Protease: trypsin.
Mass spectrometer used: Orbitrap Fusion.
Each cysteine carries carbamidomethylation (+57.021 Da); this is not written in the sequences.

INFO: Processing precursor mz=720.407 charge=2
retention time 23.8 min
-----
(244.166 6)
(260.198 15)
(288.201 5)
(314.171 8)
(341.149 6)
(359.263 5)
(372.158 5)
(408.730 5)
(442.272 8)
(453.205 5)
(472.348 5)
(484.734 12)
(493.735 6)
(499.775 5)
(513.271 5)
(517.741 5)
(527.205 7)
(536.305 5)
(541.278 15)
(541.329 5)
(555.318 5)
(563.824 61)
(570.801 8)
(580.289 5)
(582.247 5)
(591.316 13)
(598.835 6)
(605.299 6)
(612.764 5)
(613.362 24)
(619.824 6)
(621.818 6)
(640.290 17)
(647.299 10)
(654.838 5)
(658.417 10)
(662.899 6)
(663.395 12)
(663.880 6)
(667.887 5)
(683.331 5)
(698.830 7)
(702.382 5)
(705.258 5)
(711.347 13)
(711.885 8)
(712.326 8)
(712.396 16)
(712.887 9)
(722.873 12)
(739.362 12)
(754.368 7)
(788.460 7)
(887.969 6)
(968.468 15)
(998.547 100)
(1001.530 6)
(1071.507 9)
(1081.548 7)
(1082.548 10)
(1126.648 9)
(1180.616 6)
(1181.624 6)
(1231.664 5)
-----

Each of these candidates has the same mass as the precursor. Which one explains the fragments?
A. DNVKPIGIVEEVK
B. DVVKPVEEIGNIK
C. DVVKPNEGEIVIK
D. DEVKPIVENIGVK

(C)
Counting the matched b and y ions gives 1 for A, 10 for B, 17 for C and 1 for D.

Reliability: 0.99
Ion assignments:
m/z 260.198: y2 +IK
m/z 359.263: y3 +V
m/z 472.348: y4 +I
m/z 658.417: y6 +GE
m/z 998.547: y9 +PNE
m/z 499.775: y9²⁺
m/z 1126.648: y10 +K
m/z 563.824: y10²⁺
m/z 613.362: y11²⁺ +V
m/z 662.899: y12²⁺ +V
m/z 314.171: b3 +DVV
m/z 442.272: b4 +K
m/z 968.468: b9
m/z 484.734: b9²⁺
m/z 1081.548: b10 +I
m/z 541.278: b10²⁺
m/z 1180.616: b11 +V
m/z 555.318: y10-NH3²⁺
m/z 711.885: p-NH3²⁺
m/z 527.205: PNEGE internal
m/z 640.290: PNEGEI internal
m/z 1181.624: b11 13C